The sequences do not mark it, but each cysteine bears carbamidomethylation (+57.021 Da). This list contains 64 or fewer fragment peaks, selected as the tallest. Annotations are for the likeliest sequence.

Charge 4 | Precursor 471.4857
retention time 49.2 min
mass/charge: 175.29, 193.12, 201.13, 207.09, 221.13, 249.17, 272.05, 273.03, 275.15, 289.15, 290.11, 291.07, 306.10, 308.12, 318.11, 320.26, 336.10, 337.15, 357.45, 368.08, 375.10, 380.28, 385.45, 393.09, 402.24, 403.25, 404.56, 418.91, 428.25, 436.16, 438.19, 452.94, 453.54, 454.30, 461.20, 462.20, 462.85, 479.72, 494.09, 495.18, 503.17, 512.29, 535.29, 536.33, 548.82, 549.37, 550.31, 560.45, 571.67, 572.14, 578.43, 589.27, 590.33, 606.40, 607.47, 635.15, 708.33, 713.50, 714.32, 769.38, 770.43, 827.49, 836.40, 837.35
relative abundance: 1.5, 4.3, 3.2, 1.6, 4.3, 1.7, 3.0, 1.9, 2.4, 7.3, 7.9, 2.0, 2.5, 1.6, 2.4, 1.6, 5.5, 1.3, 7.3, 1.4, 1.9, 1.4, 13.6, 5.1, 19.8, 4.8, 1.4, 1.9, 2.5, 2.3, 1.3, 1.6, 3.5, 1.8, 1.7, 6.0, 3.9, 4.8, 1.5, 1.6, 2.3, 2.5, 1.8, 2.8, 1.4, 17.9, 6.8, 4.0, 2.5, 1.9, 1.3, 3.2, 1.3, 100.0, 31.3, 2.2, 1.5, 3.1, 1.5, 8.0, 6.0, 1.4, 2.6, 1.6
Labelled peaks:
  272.05 y2-H2O
  290.11 y2
  479.72 y8++
  536.33 y9++
  635.15 y5
Putative peptide: ELHVVYALSHVCGQDR
Probability: 0.90
PTMs: only the fixed ones
Formula: C81H127N25O25S
Theoretical neutral mass: 1881.9156 Da
Error: -1.0 ppm
Bonds covered: 4 of 15
Taxon: Mus musculus
Order not shown by the fragments: E1-A7, S9-V11, C12-Q14, D15-R16

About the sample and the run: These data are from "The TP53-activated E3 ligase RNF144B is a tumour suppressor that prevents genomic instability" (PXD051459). The sample is from Mus musculus. Experimental condition: material: oncogene-expressing (E1A, HRas G12V) mouse embryonic fibroblasts; genotype: Rnf144b knockdown (shRNA); medium: DMEM with 10% FBS. Protease used: trypsin. Note that the data were acquired on Orbitrap Eclipse with HCD fragmentation. Fragment tolerance: 0.5 m/z.